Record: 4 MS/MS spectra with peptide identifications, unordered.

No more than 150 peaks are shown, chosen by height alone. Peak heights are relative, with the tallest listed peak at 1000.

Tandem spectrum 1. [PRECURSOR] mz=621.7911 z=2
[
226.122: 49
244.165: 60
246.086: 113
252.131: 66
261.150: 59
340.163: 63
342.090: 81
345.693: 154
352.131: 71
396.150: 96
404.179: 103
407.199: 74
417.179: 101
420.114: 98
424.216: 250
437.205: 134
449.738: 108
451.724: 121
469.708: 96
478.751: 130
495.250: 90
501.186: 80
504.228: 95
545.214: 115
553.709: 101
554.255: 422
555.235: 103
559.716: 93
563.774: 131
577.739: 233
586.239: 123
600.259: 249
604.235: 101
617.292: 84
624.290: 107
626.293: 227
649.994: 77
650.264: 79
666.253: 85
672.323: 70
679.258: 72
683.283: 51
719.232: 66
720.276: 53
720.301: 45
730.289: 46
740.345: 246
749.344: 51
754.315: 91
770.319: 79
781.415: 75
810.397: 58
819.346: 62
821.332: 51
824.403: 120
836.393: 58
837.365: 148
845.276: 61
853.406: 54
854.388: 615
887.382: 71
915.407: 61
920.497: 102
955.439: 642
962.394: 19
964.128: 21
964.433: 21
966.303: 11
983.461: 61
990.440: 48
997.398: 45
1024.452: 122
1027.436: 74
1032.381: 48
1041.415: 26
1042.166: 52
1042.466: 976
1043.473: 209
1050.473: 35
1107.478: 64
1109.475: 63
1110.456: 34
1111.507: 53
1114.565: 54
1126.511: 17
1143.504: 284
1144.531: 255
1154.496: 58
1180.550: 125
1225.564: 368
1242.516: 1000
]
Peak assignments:
- 424.216: y3
- 495.250: y4
- 626.293: y5
- 740.345: y6
- 854.388: y7
- 955.439: y8
- 1042.466: y9
- 1143.504: y10
- 617.292: b6
- 407.199: y3-NH3
- 837.365: y7-NH3
- 469.708: y8-NH3++
- 1024.452: y9-H2O
- 600.259: b6-NH3
- 964.433: b9-H2O
- 404.179: internal TSTN
- 1043.473: y9 13C
Top hit: VTSTNNMAYNK
How sure: confident
Modified residues: none | Monoisotopic mass: 1241.5710 Da | Precursor error: -2.7 ppm | Precursor neutral mass: 1241.568 Da

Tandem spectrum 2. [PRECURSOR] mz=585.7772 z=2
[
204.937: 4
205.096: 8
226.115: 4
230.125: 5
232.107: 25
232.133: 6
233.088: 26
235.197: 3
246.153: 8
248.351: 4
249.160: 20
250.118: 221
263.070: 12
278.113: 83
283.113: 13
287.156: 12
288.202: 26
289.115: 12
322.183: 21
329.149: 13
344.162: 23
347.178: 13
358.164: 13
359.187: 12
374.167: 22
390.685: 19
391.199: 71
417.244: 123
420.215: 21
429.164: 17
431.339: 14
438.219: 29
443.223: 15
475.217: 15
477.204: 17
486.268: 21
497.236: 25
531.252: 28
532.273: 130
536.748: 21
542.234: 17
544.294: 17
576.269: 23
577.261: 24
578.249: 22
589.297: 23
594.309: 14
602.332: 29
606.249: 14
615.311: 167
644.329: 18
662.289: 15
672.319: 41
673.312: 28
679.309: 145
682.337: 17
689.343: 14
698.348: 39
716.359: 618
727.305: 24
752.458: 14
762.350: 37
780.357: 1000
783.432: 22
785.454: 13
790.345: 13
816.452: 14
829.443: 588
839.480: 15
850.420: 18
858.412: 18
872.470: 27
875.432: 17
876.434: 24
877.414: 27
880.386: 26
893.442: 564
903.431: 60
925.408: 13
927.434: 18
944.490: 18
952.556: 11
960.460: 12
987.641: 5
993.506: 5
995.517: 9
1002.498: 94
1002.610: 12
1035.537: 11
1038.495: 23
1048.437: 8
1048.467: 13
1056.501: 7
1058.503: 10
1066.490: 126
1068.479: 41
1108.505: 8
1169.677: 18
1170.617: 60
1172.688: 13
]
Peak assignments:
- 288.202: y2
- 417.244: y3
- 532.273: y4
- 679.309: y5
- 780.357: y6
- 390.685: y6++
- 893.442: y7
- 1056.501: y8
- 278.113: b2
- 391.199: b3
- 615.311: y5-CH4SO
- 662.289: y5-NH3
- 716.359: y6-CH4SO
- 762.350: y6-H2O
- 829.443: y7-CH4SO
- 875.432: y7-H2O
- 438.219: y7-H2O++
- 1038.495: y8-H2O
- 374.167: b3-NH3
- 475.217: b4-NH3
- 250.118: a2
- 577.261: parent-NH3++
- 263.070: internal M[+15.9949]D
- 358.164: internal DEL
- 477.204: internal ITM[+15.9949]D
Top hit: NYITM[+15.9949]DELR
How sure: confident
Modified residues: oxidation on M5 | Monoisotopic mass: 1169.5387 Da | Precursor error: +1.0 ppm | Precursor neutral mass: 1169.540 Da

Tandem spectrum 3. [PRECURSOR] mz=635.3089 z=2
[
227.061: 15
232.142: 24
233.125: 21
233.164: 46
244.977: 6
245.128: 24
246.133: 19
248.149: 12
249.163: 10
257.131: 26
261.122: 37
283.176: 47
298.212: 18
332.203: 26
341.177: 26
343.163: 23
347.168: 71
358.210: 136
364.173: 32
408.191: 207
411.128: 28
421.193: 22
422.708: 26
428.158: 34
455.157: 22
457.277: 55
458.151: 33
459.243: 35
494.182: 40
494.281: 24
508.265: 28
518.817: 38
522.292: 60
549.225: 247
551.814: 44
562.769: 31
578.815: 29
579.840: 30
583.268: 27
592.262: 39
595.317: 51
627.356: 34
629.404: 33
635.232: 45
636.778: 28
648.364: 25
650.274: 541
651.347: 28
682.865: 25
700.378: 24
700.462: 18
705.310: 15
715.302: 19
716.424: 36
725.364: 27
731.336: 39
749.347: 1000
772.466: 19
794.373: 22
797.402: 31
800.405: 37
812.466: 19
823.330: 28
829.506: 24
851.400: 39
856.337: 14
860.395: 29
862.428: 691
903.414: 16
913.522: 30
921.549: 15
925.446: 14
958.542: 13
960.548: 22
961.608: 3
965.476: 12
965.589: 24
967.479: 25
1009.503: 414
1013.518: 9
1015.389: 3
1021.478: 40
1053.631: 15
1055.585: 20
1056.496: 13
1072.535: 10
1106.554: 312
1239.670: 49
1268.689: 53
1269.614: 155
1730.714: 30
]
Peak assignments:
- 232.142: y2
- 347.168: y3
- 549.225: y5
- 650.274: y6
- 749.347: y7
- 862.428: y8
- 1009.503: y9
- 1106.554: y10
- 261.122: b2
- 408.191: b3
- 731.336: y7-H2O
- 422.708: y8-H2O++
- 233.125: a2
- 1269.614: parent
- 245.128: internal PF
Top hit: YPFIVTSDDGR
How sure: confident
Modified residues: none | Monoisotopic mass: 1268.6037 Da | Precursor error: -0.4 ppm | Precursor neutral mass: 1268.603 Da

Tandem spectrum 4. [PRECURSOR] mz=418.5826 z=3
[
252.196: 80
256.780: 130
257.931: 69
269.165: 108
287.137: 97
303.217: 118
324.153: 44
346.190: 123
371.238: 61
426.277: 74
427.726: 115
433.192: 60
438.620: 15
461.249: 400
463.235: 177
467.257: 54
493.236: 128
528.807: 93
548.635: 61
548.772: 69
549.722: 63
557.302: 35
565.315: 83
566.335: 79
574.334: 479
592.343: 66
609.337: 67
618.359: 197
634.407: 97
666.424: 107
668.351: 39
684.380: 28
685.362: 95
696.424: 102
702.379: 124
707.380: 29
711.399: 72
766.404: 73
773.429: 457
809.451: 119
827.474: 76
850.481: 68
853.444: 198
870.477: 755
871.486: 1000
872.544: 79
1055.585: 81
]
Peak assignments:
- 461.249: y4
- 574.334: y5
- 702.379: y6
- 773.429: y7
- 870.477: y8
- 1055.585: y10
- 557.302: y5-NH3
- 684.380: y6-H2O
- 685.362: y6-NH3
- 853.444: y8-NH3
- 287.137: internal GTQ
Top hit: VVGKPAQLGTQR
How sure: confident
Modified residues: none | Monoisotopic mass: 1252.7252 Da | Precursor error: +0.6 ppm | Precursor neutral mass: 1252.726 Da

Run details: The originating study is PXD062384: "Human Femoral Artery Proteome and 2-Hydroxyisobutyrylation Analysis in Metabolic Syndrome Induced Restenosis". Origin (species): Homo sapiens. Proteins were proteolysed with trypsin. Instrument | timsTOF Pro. Fragment peaks have been charge-reduced to 1+ wherever their charge could be determined.